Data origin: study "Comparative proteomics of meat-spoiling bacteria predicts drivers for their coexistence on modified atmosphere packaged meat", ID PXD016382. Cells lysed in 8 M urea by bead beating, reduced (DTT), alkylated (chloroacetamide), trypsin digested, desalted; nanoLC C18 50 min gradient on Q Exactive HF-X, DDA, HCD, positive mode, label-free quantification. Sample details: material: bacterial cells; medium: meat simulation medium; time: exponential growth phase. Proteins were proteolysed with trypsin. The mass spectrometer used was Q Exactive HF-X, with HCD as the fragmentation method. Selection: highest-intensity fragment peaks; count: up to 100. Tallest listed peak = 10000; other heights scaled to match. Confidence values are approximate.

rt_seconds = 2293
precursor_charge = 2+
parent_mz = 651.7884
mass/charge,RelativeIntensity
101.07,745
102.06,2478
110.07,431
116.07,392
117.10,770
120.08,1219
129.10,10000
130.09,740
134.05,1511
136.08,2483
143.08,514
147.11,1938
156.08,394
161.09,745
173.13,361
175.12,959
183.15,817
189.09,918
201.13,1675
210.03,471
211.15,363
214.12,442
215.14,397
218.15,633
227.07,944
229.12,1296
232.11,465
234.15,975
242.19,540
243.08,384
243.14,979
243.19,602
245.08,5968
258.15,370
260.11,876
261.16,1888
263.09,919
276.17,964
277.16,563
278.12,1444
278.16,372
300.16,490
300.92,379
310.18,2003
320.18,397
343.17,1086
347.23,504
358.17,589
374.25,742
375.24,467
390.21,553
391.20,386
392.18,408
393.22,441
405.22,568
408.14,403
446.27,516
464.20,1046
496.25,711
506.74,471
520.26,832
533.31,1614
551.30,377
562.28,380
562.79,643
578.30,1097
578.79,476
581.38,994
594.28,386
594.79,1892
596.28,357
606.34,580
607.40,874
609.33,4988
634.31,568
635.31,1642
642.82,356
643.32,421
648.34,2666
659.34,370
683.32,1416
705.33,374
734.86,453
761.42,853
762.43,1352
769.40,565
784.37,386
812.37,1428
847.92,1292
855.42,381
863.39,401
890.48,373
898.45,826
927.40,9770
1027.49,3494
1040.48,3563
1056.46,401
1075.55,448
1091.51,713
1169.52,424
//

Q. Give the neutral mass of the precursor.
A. Take the m/z, subtract 1.00728, multiply what remains by 2, and you get 1301.562 Da.

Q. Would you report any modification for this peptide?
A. None.

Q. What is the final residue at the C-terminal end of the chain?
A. Aspartate, D.

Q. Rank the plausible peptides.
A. YREAYEDLED (very high, 99%)

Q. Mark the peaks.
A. {"102.06": "Imm-E", "134.05": "y1", "136.08": "Imm-Y", "245.08": "y2-H2O", "263.09": "y2", "320.18": "b2", "358.17": "y3-H2O", "408.14": "int(YED)", "464.20": "b7(2+)", "520.26": "b4", "683.32": "b5", "784.37": "a6", "812.37": "b6", "927.40": "b7", "1040.48": "b8", "1169.52": "b9"}

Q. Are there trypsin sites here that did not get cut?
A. Uncut after R2; total 1.